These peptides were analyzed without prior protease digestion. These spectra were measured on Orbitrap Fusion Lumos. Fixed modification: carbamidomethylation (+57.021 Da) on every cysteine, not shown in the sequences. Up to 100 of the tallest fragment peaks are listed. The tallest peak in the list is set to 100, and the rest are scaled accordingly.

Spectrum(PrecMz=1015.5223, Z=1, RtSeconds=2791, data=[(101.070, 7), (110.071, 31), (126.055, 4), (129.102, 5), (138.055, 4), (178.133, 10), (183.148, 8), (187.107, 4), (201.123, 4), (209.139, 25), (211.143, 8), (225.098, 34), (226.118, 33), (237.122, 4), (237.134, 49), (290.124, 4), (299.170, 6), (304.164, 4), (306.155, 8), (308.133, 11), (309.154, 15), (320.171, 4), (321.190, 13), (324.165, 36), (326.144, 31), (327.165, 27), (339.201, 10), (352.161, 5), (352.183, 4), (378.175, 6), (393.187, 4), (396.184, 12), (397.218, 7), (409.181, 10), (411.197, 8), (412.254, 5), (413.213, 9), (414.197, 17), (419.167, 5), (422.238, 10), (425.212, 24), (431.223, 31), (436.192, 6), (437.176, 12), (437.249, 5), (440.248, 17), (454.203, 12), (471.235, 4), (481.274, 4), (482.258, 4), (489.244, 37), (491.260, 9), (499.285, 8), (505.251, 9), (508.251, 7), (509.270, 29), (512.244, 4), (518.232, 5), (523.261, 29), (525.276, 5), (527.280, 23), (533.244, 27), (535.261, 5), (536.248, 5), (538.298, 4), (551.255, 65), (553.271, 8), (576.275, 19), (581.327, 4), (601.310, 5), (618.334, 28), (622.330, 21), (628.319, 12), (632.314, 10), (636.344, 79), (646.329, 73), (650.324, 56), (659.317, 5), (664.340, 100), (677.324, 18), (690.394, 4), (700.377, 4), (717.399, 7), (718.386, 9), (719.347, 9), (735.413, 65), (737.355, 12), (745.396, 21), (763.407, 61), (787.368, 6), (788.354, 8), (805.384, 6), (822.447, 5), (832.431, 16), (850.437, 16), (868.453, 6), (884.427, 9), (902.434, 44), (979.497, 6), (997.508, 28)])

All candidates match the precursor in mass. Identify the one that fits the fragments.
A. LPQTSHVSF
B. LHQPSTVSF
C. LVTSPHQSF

A (LPQTSHVSF). Counting the matched b and y ions gives 13 for A, 5 for B and 4 for C.

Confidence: secure
Ions assigned:
y3 +VSF	352.183
y4 +H	489.244
y5 +S	576.275
y6 +T	677.324
y7 +Q	805.384
y8 +P	902.434
b2 +LP	211.143
b3 +Q	339.201
b4 +T	440.248
b5 +S	527.280
b6 +H	664.340
b7 +V	763.407
b8 +S	850.437
y4-H2O	471.235
y6-H2O	659.317
y7-H2O	787.368
y7-NH3	788.354
y8-H2O	884.427
b4-H2O	422.238
b5-H2O	509.270
b6-H2O	646.329
b7-H2O	745.396
b8-H2O	832.431
a2	183.148
a4	412.254
a5	499.285
a6	636.344
a7	735.413
a8	822.447
parent-H2O	997.508
SHV-H2O internal	306.155
TSH-H2O internal	308.133
PQT-H2O internal	309.154
SHV internal	324.165
TSH internal	326.144
PQT internal	327.165
SHVS internal	411.197
PQTS internal	414.197
TSHV internal	425.212
QTSH internal	454.203
PQTSH internal	551.255
PQTSHV internal	650.324
Imm-Q	101.070
Imm-H	110.071